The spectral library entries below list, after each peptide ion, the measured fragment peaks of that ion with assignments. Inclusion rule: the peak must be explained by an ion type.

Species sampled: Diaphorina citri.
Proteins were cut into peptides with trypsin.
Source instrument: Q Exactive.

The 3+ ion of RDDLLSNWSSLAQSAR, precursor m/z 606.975
158.092 (I=7) y1-NH3
159.091 (I=100) imm(W)
173.127 (I=5) int. LS-CO
175.119 (I=18) y1
201.125 (I=8) int. LS
333.188 (I=15) y3
387.163 (I=16) b3
461.247 (I=26) y4
500.247 (I=20) b4
532.282 (I=53) y5
535.745 (I=8) b9-NH3++
613.329 (I=26) b5
645.366 (I=20) y6
732.401 (I=46) y7
786.413 (I=10) a7
814.407 (I=51) b7
819.430 (I=37) y8
820.433 (I=37) y8 iso1
1156.530 (I=16) b10-H2O
Chance of being right: 99%

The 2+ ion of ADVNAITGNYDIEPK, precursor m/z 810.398
129.102 (I=19) y1-H2O
130.086 (I=6) y1-NH3
136.076 (I=8) imm(Y)
147.112 (I=17) y1
158.092 (I=13) int. NA-CO
186.087 (I=28) int. NA
187.071 (I=14) b2
187.107 (I=8) int. DV-CO
214.118 (I=35) int. VN
215.103 (I=9) int. DV
226.155 (I=12) y2-H2O
243.135 (I=6) int. IE
244.165 (I=80) y2
285.155 (I=30) int. VNA
286.140 (I=17) b3
299.172 (I=19) int. NAI
329.146 (I=17) int. DVN
355.197 (I=52) y3-H2O
373.208 (I=13) y3
383.153 (I=10) b4-NH3
400.180 (I=36) b4
443.222 (I=11) a5
450.159 (I=7) int. GNYD
453.209 (I=8) b5-H2O
454.193 (I=21) b5-NH3
471.219 (I=77) b5
486.291 (I=23) y4
584.299 (I=8) b6
601.319 (I=8) y5
764.382 (I=5) y6
935.446 (I=37) y8
1036.496 (I=99) y9
1037.496 (I=100) y9 iso1
1149.573 (I=35) y10
1150.576 (I=47) y10 iso1
1220.619 (I=20) y11
1221.617 (I=21) y11 iso1
Chance of being right: 99%